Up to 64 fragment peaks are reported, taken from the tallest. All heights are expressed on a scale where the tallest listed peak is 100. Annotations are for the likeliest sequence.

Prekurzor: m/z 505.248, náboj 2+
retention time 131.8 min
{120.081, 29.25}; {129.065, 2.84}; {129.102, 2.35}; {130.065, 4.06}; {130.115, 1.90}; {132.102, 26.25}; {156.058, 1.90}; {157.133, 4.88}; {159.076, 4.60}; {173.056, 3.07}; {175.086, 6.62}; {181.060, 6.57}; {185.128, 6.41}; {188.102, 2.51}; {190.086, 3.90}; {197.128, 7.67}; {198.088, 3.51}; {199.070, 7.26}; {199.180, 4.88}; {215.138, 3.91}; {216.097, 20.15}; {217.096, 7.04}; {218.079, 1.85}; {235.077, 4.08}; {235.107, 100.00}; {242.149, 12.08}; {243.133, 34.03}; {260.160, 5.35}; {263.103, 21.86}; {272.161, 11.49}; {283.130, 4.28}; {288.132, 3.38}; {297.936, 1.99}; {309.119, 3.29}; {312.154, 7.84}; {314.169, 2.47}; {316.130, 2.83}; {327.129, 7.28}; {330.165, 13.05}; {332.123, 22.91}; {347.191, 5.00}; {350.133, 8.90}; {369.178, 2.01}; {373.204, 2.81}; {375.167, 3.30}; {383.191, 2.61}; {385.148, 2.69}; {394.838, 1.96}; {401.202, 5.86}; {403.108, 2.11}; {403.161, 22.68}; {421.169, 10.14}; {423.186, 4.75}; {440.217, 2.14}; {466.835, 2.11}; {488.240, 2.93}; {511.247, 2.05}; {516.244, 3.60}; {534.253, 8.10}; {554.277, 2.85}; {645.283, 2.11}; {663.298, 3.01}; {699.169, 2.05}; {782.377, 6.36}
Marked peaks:
y1 +L 132.102
y2 +Q 260.160
y3 +S 347.191
b2 +DF 263.103
b3 +S 350.133
b4 +A 421.169
b5 +L 534.253
b6 +E 663.298
y2-18 242.149
y2-17 243.133
y3-17 330.165
b3-18 332.123
b4-18 403.161
b5-18 516.244
b6-18 645.283
a2 235.107
int AL-28 157.133
int SA 159.076
int AL 185.128
int SQ-28 188.102
int SQ-18 198.088
int SQ 216.097
int SAL 272.161
int ALE 314.169
int SALE 401.202
immonium F 120.081
Sequence: DFSALESQL 99%
PTMs: none
Formula: C44H68N10O17
Calculated mass: 1008.4764 Da
Explained intensity: 73%
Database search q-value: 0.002
Source protein: Myosin-9 (MYH9, P35579)
Residues: 1302-1310
Residues the ladder does not order: D1-F2

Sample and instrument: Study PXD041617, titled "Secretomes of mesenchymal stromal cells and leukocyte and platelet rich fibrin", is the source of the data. The sample was sourced from Homo sapiens. Digestion: trypsin. Precursors were fragmented using HCD; instrument: LTQ Orbitrap Elite.